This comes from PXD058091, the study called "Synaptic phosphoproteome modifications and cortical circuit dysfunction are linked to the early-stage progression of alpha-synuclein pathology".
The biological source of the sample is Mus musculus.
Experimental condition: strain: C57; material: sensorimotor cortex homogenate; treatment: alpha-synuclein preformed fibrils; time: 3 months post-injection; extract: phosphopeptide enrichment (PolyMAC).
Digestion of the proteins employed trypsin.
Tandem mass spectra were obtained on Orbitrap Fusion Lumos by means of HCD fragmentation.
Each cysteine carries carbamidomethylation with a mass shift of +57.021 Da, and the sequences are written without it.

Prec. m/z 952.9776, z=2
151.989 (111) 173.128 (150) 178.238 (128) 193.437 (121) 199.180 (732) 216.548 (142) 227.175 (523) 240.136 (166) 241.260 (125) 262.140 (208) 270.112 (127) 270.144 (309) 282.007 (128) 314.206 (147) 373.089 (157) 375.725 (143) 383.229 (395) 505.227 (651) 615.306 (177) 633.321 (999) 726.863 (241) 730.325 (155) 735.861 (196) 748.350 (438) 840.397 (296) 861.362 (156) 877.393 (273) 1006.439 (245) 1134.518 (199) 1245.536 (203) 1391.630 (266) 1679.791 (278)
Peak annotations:
y2: 262.14
y5: 505.23
y6: 633.32
y7: 748.35
y8: 877.39
y9: 1006.44
y10: 1134.52
y12: 1391.63
b2: 227.18
b3: 314.21
y6-H2O: 615.31
b4-H2O: 383.23
a2: 199.18
Assignment: IISSIEQKEEN[+0.9840]KGGEDK [confident]
Modifications: deamidation on N11
Molecular formula: C79H133N21O33
Calculated monoisotopic mass: 1903.9375 Da
Matched intensity: 61%
Taxon: Mus musculus
Observed mass: 1903.941 Da